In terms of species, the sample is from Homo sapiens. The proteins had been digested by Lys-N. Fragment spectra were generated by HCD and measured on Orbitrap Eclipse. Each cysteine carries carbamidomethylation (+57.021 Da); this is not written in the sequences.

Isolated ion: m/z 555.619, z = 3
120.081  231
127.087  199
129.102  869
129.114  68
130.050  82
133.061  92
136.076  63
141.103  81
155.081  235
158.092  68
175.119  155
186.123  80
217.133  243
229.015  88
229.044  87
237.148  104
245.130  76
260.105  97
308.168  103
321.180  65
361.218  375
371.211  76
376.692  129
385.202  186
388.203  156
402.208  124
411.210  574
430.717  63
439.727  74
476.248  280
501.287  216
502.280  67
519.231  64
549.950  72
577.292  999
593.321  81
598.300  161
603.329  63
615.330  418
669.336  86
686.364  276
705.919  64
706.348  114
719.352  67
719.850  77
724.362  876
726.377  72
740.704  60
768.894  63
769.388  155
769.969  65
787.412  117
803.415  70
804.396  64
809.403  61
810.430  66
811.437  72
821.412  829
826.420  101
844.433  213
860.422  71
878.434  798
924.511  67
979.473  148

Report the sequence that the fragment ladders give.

Charge 3+ and m/z 555.619 put the neutral mass of the precursor at 1663.835 Da.

y fragments, read from the C-terminus, starting with one water and one proton (19.018):
y1 175.119: +156.101 = R
y? 361.218: +186.099 = a gap (could be W, or S + V, in either order)
y? 476.248: +115.030 = D
y? 577.292: +101.044 = T
y? 724.362: +147.070 = F
y? 821.412: +97.050 = P
y? 878.434: +57.022 = G
y? 979.473: +101.039 = T
From the end of the y ladder to the whole peptide (MH+): 685.37 = a gap, not read here

b series, read from the N-terminus, starting from a proton (1.007):
b? 388.203: +387.196 = a gap, not read here
b? 501.287: +113.084 = L/I
b? 615.330: +114.043 = N
b? 686.364: +71.034 = A
b? 787.412: +101.048 = T
b? 844.433: +57.021 = G

The steps fix [387.196 Da]LNATGPFTD[186.099 Da]R, where a mass stands for residues that they leave open. L stands for leucine or isoleucine, which have the same mass.

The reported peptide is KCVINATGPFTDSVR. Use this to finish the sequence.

- KC(cam)V: calculated 387.194, observed 387.196
- SV: calculated 186.100, observed 186.099
Total: 1663.835 Da calculated, 1663.835 Da from the precursor.

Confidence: confident
Identified fragments:
577.292  y5
724.362  y6
821.412  y7
878.434  y8
411.210  y7++
615.330  b5
361.218  y3
476.248  y4
686.364  b6
217.133  internal-PF-CO
155.081  internal-GP
120.081  immonium F
501.287  b4
844.433  b8
127.087  internal-GP-CO
385.202  b7-H2O++
598.300  b5-NH3
388.203  b3
175.119  y1
979.473  y9
402.208  y7-H2O++
787.412  b7
706.348  y6-H2O
308.168  b5++
826.420  b8-H2O
260.105  internal-CV
669.336  b6-NH3
245.130  internal-PF
439.727  y8++
549.950  prec-NH3+++
860.422  y8-H2O
158.092  y1-NH3
129.114  immonium R
804.396  y7-NH3
430.717  y8-H2O++